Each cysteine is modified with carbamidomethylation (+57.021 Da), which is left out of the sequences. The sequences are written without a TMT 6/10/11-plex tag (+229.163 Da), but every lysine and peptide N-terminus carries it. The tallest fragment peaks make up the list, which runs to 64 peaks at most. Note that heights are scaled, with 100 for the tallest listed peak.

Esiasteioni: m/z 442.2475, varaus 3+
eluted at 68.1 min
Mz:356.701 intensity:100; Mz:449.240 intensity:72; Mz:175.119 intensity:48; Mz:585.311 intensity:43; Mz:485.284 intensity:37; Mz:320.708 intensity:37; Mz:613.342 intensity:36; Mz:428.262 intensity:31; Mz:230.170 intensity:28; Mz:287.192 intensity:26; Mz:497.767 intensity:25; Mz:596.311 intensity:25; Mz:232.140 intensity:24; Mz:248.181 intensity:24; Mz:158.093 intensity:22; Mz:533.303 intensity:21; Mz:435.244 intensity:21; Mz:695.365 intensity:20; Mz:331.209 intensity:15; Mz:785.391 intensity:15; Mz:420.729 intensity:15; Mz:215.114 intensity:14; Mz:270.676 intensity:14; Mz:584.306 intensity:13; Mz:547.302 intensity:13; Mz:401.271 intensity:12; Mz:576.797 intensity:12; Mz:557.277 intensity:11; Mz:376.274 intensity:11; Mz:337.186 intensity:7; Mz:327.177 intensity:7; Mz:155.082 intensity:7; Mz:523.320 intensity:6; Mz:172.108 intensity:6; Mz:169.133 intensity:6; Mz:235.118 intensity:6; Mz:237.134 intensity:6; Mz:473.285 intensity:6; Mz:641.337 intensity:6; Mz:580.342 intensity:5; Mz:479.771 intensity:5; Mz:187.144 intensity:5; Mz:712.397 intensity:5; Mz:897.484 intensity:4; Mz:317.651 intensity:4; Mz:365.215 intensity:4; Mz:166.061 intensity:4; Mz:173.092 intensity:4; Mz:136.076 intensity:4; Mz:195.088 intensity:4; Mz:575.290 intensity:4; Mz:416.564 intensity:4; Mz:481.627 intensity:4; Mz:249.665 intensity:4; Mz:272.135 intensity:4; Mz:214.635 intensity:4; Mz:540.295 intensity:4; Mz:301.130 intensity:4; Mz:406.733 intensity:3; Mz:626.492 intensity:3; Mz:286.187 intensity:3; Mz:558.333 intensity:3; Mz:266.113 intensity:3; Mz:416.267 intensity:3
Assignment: GPRGDQGPVGR
Estimated confidence: firm, 99%
PTMs: only the fixed ones
Molecular formula: C52[13C]4H94N19[15N]O17
Calculated mass: 1323.7210 Da
Precursor error: -0.3 ppm
Bond coverage: 8 of 10
From protein: Collagen alpha-2(I) chain (COL1A2, P08123)
Taxon: Homo sapiens
Residues the ladder does not order: P2-R3, G4-D5
Identified fragments:
| m/z | ion |
|---|---|
| 155.082 | GP internal |
| 158.093 | y1-NH3 |
| 175.119 | y1 |
| 214.635 | y4++ |
| 215.114 | y2-NH3 |
| 230.170 | whole tag |
| 232.140 | y2 |
| 270.676 | b3++ |
| 287.192 | b1 |
| 331.209 | y3 |
| 356.701 | b5++ |
| 420.729 | b6++ |
| 428.262 | y4 |
| 449.240 | b7++ |
| 485.284 | y5 |
| 497.767 | b8++ |
| 523.320 | b3-NH3 |
| 547.302 | b9++ |
| 580.342 | b4-NH3 |
| 596.311 | y6-NH3 |
| 613.342 | y6 |
| 695.365 | b5-NH3 |
| 712.397 | b5 |
| 785.391 | y8 |

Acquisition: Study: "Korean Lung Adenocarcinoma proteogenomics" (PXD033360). The sample was prepared from Homo sapiens. Proteins were cut into peptides with trypsin. Fragmentation was carried out by HCD, with Q Exactive as the instrument.